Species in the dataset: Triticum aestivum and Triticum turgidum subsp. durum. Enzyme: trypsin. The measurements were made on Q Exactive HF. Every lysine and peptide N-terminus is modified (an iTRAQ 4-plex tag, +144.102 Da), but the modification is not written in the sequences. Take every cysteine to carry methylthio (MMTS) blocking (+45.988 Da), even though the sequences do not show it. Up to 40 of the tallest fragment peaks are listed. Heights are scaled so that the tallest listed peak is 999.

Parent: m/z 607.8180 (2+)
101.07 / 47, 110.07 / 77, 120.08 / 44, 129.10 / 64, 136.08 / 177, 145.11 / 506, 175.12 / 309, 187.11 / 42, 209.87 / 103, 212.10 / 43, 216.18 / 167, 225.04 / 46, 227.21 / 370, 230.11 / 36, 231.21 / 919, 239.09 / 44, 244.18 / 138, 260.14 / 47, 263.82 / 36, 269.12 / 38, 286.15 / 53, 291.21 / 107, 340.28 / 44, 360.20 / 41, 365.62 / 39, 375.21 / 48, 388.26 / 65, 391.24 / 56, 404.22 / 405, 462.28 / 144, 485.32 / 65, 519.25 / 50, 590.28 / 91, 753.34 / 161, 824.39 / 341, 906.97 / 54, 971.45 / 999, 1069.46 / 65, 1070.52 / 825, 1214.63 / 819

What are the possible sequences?
VFAYADTQR
Estimated confidence: 99%

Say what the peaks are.
971.45 (y8); 1214.63 (p); 145.11 (tag ion); 404.22 (y3); 824.39 (y7); 175.12 (y1); 136.08 (imm Y); 216.18 (a1); 753.34 (y6); 462.28 (b3); 244.18 (b1); 590.28 (y5); 391.24 (b2); 286.15 (y2-NH3); 519.25 (y4); 101.07 (imm Q); 120.08 (imm F); 212.10 (internal TQ-H2O); 230.11 (internal TQ)

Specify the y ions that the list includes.
y1, y3, y4, y5, y6, y7 and y8.